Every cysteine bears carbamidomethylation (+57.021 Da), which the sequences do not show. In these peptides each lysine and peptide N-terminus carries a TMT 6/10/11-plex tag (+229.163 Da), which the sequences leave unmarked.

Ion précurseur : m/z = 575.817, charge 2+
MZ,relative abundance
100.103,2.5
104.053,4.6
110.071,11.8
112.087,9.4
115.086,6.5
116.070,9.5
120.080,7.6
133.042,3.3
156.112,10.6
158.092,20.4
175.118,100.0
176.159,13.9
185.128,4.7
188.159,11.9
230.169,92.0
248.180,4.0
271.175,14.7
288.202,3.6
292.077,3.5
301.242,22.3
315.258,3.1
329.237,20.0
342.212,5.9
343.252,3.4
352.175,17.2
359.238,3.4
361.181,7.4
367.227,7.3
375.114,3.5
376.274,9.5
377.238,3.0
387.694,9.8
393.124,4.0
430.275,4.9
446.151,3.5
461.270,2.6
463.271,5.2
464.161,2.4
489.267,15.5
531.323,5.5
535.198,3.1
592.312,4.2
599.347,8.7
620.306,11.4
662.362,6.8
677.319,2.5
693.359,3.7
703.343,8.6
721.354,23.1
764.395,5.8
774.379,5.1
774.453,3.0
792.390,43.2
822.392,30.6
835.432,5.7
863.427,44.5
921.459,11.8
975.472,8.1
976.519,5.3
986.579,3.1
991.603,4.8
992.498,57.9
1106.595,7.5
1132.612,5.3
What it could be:
  VCMTAALR - 0.99
Modifications: only the fixed ones | Theoretical neutral mass: 1149.6201 Da | Intensity explained: 67% | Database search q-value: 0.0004
Peak assignments: 104.05 (imm M); 112.09 (imm R-NH3); 133.04 (imm C(cam)); 158.09 (y1-NH3); 175.12 (y1); 185.13 (int(AL)); 230.17 (tag ion); 271.18 (y2-NH3); 288.20 (y2); 292.08 (int(CM)); 301.24 (a1); 329.24 (b1); 342.21 (y3-NH3); 359.24 (y3); 375.11 (int(CMT-H2O)); 393.12 (int(CMT)); 430.28 (y4); 461.27 (a2); 464.16 (int(CMTA)); 489.27 (b2); 531.32 (y5); 592.31 (a3); 620.31 (b3); 662.36 (y6); 693.36 (a4); 703.34 (b4-H2O); 721.35 (b4); 764.40 (a5); 774.38 (b5-H2O); 792.39 (b5); 822.39 (y7); 835.43 (a6); 863.43 (b6); 976.52 (b7)

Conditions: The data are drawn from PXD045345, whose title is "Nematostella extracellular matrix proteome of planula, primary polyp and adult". The sample material stems from Nematostella vectensis. Recorded for this sample: material: decellularized mesoglea (extracellular matrix). The proteins were cleaved with trypsin. The mass spectrometer was Q Exactive.